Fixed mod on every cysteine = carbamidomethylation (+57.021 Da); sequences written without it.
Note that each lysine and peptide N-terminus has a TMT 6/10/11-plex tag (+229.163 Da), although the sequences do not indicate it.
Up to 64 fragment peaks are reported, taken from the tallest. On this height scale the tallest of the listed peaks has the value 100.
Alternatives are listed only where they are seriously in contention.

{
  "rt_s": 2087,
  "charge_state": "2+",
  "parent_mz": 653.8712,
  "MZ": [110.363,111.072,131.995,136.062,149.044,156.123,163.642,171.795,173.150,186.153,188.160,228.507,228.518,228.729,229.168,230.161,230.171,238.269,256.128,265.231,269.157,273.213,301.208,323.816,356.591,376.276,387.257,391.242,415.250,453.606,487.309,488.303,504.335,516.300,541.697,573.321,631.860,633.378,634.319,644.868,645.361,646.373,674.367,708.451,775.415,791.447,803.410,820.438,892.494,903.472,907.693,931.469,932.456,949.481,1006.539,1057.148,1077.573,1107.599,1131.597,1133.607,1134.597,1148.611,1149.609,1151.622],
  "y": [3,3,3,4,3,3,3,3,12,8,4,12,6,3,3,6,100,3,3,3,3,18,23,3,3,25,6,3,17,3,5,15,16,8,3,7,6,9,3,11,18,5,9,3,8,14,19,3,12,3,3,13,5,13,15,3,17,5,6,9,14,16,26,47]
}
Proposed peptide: ANTGTQEK - 60%; ANTGTEQK - 40%
Neutral mass: 1305.728 Da
Fragment assignments, assuming the first:
cleaved tag	230.171
y(1)	376.276
b(1)	301.208
precursor-17(2+)	645.361
a(1)	273.213
b(2)	415.250
a(3)	488.303
y(7)	1006.539
y(5)	791.447
b(7)	931.469
y(6)	892.494
precursor-18(2+)	644.868
b(5)	674.367
y(3)	633.378
b(3)	516.300
b(4)	573.321
a(2)	387.257
a(5)	646.373
y(2)-18	487.309
a(7)	903.472

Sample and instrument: Sample: Saccharomyces cerevisiae. Nuclei isolated with a kit, bead-beaten in urea buffer, reduced, alkylated, methanol/chloroform precipitated, trypsin digested, C18 desalted, TMT labelled and pooled; nano C18 LC, 2 h gradient, Q Exactive HF-X, HCD MS2. Recorded for this sample: strain: BY4743 (diploid); material: isolated nuclei. The digestion used trypsin.